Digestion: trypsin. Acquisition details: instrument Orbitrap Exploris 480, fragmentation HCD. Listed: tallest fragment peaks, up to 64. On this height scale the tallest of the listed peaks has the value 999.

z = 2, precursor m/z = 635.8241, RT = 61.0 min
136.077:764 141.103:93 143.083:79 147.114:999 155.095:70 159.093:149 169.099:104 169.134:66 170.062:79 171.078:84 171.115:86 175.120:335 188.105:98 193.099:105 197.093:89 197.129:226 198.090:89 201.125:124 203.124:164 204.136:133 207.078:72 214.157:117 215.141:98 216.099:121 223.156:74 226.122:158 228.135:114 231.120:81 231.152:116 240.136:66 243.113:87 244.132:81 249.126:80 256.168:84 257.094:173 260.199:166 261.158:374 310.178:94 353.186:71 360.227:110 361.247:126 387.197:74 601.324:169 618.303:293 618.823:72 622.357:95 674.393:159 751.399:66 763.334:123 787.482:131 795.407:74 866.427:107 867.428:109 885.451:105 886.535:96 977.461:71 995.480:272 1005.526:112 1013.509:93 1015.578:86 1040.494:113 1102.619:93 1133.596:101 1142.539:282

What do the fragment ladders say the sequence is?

The precursor ion at m/z 635.8241 carries charge 2+, so its neutral mass is 1269.634 Da.

y series from the C-terminal end, starting value H2O + H+ (19.018):
y1 147.114: +128.096 = K
y2 260.199: +113.085 = L/I
y3 361.247: +101.048 = T
y5 622.357: +261.110 = a gap that may be F + N (this step gives no order)
y6 751.399: +129.042 = E
y7 866.427: +115.028 = D
y8 995.480: +129.053 = E
y9 1142.539: +147.059 = F
Interval from the last y ion to the full peptide (MH+): 128.10 = K

Partial sequence: KFEDE[gap 261.110]TLK. I and L are not distinguished.

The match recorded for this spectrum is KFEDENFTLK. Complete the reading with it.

NF accounts for the 261.110 gap (calc. 261.111).
The whole peptide comes to 1269.624 Da, against 1269.634 measured.

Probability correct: 0.99
Peak annotations: y1 147.114 | y9 1142.539 | y8 995.480 | y2 260.199 | y3 361.247 | b6 763.334 | y7 iso1 867.428 | y7 866.427 | y5 622.357 | b3-H2O 387.197 | y8-H2O 977.461 | y6 751.399